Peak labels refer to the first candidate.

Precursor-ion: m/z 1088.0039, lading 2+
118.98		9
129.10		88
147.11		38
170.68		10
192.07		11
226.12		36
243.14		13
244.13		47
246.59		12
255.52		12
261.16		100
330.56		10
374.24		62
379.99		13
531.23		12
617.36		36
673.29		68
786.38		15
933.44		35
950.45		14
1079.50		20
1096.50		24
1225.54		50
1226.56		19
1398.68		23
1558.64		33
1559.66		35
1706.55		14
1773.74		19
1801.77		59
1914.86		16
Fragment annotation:
- 129.10: y1-H2O+
- 147.11: y1+
- 243.14: y2-H2O+
- 244.13: y2-NH3+
- 261.16: y2+
- 374.24: y3+
- 617.36: y6+
- 673.29: b6+
- 786.38: b7+
- 933.44: b8+
- 950.45: y9+
- 1079.50: y10+
- 1096.50: b9+
- 1225.54: b10+
- 1558.64: b13+
- 1801.77: b16+
- 1914.86: b17+
Best hit: TREGNDLFYEMSDSGVINK, 99%
Theoretical neutral mass: 2173.9950 Da
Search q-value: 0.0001
Protein: ATP synthase subunit beta (atpD, P37809)
Residues: 192-210

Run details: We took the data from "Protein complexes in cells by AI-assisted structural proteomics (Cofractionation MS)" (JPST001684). Sample species: Bacillus subtilis subsp. subtilis str. 168. Recorded for this sample: strain: 168. Cleaved with trypsin. The instrument in this experiment was Q Exactive.